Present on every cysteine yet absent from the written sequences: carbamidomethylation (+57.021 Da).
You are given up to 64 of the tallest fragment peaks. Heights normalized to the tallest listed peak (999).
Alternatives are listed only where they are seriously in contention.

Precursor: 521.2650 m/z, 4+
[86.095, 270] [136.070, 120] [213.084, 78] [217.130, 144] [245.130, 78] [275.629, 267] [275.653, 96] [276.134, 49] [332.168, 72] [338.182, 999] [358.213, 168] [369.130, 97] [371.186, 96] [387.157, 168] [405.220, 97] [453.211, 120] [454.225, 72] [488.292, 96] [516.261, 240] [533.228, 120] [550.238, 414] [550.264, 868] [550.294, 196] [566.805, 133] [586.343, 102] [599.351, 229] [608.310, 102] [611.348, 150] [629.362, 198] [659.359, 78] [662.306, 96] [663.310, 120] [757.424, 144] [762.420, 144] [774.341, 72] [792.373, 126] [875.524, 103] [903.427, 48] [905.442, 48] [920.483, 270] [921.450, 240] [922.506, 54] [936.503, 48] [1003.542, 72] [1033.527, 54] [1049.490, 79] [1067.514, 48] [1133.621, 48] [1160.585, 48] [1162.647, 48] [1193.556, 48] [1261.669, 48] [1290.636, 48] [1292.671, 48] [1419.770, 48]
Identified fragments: y2 +YR 338.182, y3 +D 453.211, y4 +P 550.264, y6 +EI 792.373, y8 +QE 1049.490, y10++ +YI 663.310, b6 629.362, b7 +Q 757.424, b8 +Y 920.483, y4-NH3 533.228, y7-H2O 903.427, y14-NH3++ 905.442, b6-H2O 611.348, internal-PF 245.130, internal-PFL 358.213, internal-PFLLQ 599.351, internal-PFLLQY 762.420, immonium L/I 86.095
Top hit: ASPFLLQYIQEEIPDYR
Estimated confidence: 99%
Mods: none | Precursor mass error: -7.7 ppm | Matched intensity: 52% | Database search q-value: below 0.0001 | From protein: Phosphoribosyl pyrophosphate synthase-associated protein 2 (PRPSAP2, O60256) | Residues: 165-181 | Taxon: Homo sapiens | Precursor neutral mass: 2081.031 Da

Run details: The analysed material came from Homo sapiens. Shotgun proteome profiling of a human induced pluripotent stem cell line using a long monolithic silica C18 column without prefractionation. Replicate injections were measured to build a protein database; no experimental comparison is designed. Experimental condition: material: induced pluripotent stem cells; strain: 32R1-P32. The sample was digested using trypsin. The mass spectrometer used for acquisition was TripleTOF 5600.